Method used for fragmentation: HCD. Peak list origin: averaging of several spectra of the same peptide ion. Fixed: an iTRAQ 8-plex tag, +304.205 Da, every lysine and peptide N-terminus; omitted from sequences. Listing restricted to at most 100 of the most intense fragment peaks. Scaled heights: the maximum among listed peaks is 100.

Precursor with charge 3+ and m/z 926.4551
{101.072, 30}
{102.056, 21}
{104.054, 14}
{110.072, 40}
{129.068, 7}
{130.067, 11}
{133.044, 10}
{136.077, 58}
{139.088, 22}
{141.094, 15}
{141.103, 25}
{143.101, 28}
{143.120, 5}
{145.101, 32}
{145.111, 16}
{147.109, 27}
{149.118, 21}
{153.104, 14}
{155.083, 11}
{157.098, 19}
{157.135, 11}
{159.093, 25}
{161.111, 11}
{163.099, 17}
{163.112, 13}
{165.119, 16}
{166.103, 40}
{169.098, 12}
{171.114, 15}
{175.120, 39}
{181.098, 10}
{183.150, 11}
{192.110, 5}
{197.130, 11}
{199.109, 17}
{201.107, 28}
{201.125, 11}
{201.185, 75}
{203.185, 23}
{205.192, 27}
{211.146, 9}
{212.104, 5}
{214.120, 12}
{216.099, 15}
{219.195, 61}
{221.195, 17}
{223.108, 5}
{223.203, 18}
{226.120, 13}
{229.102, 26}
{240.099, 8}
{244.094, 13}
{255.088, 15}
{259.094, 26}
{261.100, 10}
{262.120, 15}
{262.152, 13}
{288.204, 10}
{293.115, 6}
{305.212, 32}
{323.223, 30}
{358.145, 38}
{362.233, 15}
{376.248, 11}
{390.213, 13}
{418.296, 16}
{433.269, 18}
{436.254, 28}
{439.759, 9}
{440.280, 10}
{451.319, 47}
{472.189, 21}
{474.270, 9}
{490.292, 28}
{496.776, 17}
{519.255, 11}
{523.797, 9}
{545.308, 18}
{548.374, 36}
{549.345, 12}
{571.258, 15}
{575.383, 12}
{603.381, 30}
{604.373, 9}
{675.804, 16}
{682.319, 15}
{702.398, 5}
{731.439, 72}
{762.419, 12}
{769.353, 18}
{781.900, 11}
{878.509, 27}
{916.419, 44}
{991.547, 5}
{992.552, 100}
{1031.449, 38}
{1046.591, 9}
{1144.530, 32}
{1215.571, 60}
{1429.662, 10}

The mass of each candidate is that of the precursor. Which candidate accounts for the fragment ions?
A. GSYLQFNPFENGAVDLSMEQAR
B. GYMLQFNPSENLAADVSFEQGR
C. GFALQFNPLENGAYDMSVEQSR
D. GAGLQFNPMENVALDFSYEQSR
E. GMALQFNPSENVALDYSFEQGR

Option D. b and y ions with a match: 2 for A, 2 for B, 5 for C, 17 for D and 2 for E.

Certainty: high, 99%
Peak annotations: y1 = 175.120; y2 = 262.152; y3 = 390.213; y4 = 519.255; y5 = 682.319; y6 = 769.353; y7 = 916.419; y8 = 1031.449; y9 = 1144.530; y10 = 1215.571; b1 = 362.233; b2 = 433.269; b3 = 490.292; b4 = 603.381; b5 = 731.439; b6 = 878.509; b7 = 992.552; a4 = 575.383; int(PME) = 358.145; int(NPME) = 472.189; int(PMENV) = 571.258; Q immonium = 101.072; E immonium = 102.056; M immonium = 104.054; Y immonium = 136.077; tag ion = 305.212